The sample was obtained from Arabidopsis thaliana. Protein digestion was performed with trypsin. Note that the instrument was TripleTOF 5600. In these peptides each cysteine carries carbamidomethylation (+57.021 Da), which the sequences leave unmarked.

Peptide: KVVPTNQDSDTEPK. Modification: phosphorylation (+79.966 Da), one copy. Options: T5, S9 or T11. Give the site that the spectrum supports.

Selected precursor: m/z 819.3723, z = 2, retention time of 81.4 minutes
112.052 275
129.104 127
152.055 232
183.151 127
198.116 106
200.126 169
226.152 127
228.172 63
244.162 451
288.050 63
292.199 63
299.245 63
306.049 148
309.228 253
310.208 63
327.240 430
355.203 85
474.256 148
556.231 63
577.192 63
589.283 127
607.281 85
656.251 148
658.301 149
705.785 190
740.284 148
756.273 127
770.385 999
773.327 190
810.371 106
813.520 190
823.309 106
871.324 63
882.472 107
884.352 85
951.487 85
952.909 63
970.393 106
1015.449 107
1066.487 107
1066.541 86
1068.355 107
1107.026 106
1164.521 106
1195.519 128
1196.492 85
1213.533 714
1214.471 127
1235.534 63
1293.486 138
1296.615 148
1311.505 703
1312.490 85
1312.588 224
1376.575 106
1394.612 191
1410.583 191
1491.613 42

With the modification at S9, the peptide reads KVVPTNQDS[Phospho]DTEPK. Looking at y4 at 474.256 and y5 at 589.283, the match is with S9, not with T11. The fragment evidence, y6 at 756.273, y7 at 871.324 and b8 at 882.472, agrees with S9 but not with T5.

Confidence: 99%
Assigned peaks: 770.385 = prec-H3PO4²⁺, 1213.533 = y11-H3PO4, 1311.505 = y11, 244.162 = y2, 327.240 = b3, 309.228 = b3-H2O, 1312.588 = y12-H3PO4, 1410.583 = y12, 705.785 = y12²⁺, 773.327 = y7-H3PO4, 658.301 = y6-H3PO4, 474.256 = y4, 656.251 = y11²⁺, 1296.615 = b12-H3PO4, 1293.486 = y11-H2O, 129.104 = y1-H2O, 589.283 = y5, 756.273 = y6, 1214.471 = y10, 882.472 = b8, 1015.449 = y9-H3PO4, 810.371 = prec-H2O²⁺, 1376.575 = b12-H2O, 355.203 = y3-H2O, 607.281 = y11-H3PO4²⁺, 951.487 = b9-H3PO4, 228.172 = b2, 299.245 = a3, 310.208 = b3-NH3, 871.324 = y7, 1491.613 = b13